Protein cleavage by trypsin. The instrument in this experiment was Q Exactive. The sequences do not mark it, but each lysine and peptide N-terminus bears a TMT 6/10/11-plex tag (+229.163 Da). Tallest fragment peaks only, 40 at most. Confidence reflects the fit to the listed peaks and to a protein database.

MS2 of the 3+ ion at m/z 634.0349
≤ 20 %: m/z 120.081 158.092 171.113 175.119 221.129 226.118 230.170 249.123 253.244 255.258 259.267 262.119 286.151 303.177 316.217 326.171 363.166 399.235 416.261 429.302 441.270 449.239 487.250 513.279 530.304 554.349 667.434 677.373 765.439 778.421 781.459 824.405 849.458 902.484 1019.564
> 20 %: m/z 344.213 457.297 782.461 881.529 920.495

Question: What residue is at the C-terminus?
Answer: Residue: arginine (R).

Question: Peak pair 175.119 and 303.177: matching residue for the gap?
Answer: The step is 128.058; glutamine (Q) has residue mass 128.059 and matches it.

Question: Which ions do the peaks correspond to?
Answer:
120.081,imm. F
158.092,y(1)-NH3
171.113,internal VA
175.119,y(1)
221.129,internal TF-CO
230.170,intact tag
249.123,internal TF
262.119,internal FN
286.151,y(2)-NH3
303.177,y(2)
316.217,a(1)
326.171,internal PLD
344.213,b(1)
363.166,internal TFN
399.235,y(3)-NH3
416.261,y(3)
429.302,a(2)
457.297,b(2)
513.279,y(4)-NH3
530.304,y(4)
554.349,b(3)
667.434,b(4)
677.373,y(5)
765.439,b(5)-NH3
778.421,y(6)
782.461,b(5)
849.458,y(7)
881.529,b(6)
902.484,y(8)-H2O
920.495,y(8)
1019.564,y(9)

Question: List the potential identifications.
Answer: NLPLDVVAATFNLQR (very strong)

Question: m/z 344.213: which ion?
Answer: The annotation at m/z 344.213 is b(1), which stands for the first residue (N), charge 1+.

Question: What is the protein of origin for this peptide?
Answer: Legumin A2 (LEGA2, P15838, Pisum sativum), residues 479 to 493 (shared; other genes: 4).

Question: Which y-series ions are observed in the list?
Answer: y1, y2, y3, y4, y5, y6, y7, y8 and y9.

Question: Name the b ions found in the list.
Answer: b1, b2, b3, b4, b5 and b6.